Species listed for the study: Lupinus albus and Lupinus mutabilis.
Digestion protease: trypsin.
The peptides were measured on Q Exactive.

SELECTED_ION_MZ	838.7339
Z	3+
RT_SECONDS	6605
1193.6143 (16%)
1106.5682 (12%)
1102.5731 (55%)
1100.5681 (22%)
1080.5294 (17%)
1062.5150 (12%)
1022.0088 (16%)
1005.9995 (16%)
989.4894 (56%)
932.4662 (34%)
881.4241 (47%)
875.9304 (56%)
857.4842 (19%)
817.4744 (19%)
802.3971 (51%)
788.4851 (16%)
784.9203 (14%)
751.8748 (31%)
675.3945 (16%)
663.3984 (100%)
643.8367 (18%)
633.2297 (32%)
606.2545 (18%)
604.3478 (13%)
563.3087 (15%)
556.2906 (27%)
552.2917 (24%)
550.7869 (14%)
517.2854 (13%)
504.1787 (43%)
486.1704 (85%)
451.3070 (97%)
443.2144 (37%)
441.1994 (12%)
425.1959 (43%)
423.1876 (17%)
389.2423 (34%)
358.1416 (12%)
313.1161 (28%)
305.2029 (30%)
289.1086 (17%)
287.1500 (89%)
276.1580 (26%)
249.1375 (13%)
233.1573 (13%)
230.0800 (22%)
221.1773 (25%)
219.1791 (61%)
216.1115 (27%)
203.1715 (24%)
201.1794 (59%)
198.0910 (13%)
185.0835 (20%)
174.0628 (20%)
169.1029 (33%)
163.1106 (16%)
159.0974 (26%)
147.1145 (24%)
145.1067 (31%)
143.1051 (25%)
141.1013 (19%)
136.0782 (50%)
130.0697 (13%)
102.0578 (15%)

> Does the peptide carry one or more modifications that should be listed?
Yes, acetylation on the N-terminus and an iTRAQ 8-plex tag on K19.

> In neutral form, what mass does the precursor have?
From (m/z − 1.00728) × 3 we get 2513.180 Da.

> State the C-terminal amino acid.
K, lysine.

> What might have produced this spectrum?
[+42.0106]-MDNTFLFTSESVNEGHPDK[+304.2054] - 0.99

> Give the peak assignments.
* 663.3984 = y3
* 857.4842 = y5
* 1100.5681 = y7
* 550.7869 = y7^2
* 643.8367 = y9^2
* 751.8748 = y11^2
* 802.3971 = y12^2
* 875.9304 = y13^2
* 932.4662 = y14^2
* 1005.9995 = y15^2
* 504.1787 = b4
* 486.1704 = b4-H2O
* 633.2297 = b5-H2O

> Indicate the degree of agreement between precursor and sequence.
By calculation the m/z is 838.7302, which means an error of +4.4 ppm.

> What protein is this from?
S-adenosylmethionine synthase (Lalb_Chr01g0018661, A0A6A4R9G6, Lupinus albus), residues 4 to 22 (not unique: other genes encoding it, 3).

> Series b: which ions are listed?
b4.